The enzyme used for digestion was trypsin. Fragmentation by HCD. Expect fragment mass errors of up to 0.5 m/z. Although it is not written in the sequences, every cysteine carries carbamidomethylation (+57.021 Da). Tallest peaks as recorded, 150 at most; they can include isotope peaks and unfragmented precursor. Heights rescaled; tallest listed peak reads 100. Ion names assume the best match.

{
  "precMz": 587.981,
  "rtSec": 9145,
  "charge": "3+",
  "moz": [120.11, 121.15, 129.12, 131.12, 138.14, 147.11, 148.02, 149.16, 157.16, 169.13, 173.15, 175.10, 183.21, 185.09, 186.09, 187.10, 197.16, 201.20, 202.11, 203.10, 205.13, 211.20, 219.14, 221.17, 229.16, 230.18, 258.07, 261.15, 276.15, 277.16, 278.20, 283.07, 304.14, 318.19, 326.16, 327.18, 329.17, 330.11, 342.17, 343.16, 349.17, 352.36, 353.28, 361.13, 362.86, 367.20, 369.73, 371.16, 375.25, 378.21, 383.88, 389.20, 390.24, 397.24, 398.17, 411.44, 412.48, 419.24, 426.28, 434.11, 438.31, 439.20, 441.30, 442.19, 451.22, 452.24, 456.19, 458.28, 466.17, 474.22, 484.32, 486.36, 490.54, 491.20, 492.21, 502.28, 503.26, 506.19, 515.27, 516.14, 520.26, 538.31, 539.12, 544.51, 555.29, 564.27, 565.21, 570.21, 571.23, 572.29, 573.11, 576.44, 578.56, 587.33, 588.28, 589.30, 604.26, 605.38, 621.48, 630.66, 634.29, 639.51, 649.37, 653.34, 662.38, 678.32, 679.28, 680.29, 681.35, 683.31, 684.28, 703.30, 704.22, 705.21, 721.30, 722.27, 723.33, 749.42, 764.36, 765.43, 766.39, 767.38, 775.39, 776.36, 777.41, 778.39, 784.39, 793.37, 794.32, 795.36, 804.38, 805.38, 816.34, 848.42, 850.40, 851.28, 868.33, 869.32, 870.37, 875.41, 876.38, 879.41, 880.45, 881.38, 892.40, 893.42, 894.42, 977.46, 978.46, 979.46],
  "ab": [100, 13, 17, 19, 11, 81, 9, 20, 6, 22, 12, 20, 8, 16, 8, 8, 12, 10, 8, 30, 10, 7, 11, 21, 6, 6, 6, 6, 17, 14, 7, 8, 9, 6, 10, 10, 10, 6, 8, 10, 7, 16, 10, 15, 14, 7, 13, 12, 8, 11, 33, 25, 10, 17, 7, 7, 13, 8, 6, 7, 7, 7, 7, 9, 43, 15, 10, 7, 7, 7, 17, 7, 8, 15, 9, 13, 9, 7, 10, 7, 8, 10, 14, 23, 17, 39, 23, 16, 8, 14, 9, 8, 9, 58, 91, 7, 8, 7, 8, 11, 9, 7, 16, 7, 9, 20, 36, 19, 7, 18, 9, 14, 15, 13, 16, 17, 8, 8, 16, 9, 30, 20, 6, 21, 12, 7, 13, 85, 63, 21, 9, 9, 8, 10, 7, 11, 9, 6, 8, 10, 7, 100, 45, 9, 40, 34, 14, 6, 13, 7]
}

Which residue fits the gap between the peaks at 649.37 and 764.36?
Peak-to-peak difference 114.99; matches aspartate (D), residue mass 115.03.

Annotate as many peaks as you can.
* 147.11 = y1 +K
* 276.15 = y2 +E
* 389.20 = y3 +L
* 502.28 = y4 +L
* 649.37 = y5 +F
* 764.36 = y6 +D
* 879.41 = y7 +D
* 978.46 = y8 +V
* 604.26 = y10 2+ +QT
* 776.36 = y14 2+
* 211.20 = b2 +LP
* 555.29 = b6
* 683.31 = b7 +Q
* 784.39 = b8 +T
* 442.19 = b9 2+ +V
* 258.07 = y2-H2O
* 367.20 = b4-H2O
* 383.88 = b8-H2O 2+
* 484.32 = b5 or y4-H2O
* 120.11 = imm(F)
* 684.28 = b7 isotope
* 765.43 = y6 isotope
* 880.45 = y7 isotope
* 979.46 = y8 isotope

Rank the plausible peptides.
LPSSVAQTVDDFLLEK [very high, 99%]

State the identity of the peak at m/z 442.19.
The peak at m/z 442.19 comes from b9 2+, that is, the first 9 residues (LPSSVAQTV), charge 2+.

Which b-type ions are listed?
b2, b6, b7, b8 and b9.

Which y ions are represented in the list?
y1, y2, y3, y4, y5, y6, y7, y8, y10 and y14.

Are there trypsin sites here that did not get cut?
No site was missed.